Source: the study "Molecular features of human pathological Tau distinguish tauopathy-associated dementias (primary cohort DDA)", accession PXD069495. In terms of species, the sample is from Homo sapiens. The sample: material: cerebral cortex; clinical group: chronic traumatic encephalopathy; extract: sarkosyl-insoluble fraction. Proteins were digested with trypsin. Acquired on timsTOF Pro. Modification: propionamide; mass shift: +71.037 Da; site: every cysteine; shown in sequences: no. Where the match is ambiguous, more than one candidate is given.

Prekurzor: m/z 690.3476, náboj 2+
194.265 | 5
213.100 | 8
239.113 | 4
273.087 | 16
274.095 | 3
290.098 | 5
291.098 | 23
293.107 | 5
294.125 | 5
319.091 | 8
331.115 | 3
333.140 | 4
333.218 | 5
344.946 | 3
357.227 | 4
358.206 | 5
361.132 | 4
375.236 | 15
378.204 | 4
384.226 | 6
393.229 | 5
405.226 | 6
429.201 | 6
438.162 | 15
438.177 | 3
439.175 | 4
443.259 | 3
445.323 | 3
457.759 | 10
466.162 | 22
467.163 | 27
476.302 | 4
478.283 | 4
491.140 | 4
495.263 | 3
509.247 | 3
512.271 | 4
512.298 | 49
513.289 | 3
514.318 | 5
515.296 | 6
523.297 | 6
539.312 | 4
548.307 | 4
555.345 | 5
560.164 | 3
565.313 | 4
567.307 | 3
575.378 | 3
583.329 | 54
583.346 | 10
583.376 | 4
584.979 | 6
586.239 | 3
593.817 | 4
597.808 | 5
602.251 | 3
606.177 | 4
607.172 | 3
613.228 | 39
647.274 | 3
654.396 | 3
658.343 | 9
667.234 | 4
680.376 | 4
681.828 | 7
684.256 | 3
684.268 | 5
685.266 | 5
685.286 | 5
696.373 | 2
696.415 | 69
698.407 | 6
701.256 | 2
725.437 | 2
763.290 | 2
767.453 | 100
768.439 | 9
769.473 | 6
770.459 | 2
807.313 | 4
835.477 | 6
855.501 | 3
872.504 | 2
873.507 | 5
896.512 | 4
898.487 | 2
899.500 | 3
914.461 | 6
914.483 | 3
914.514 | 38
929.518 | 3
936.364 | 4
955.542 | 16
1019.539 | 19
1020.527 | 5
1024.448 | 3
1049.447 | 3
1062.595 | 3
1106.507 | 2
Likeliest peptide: CWM(ox)DALELALK, 90%
PTMs: oxidation on M3
Calculated monoisotopic mass: 1378.6625 Da
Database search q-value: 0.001
Organism: Homo sapiens
Measured neutral mass: 1378.681 Da
Identified fragments:
872.504: y8
1019.539: y9
361.132: b2
807.313: b6
936.364: b7
1049.447: b8
555.345: y5-H2O
955.542: y9-CH4SO
333.140: a2
681.828: parent-NH3 2+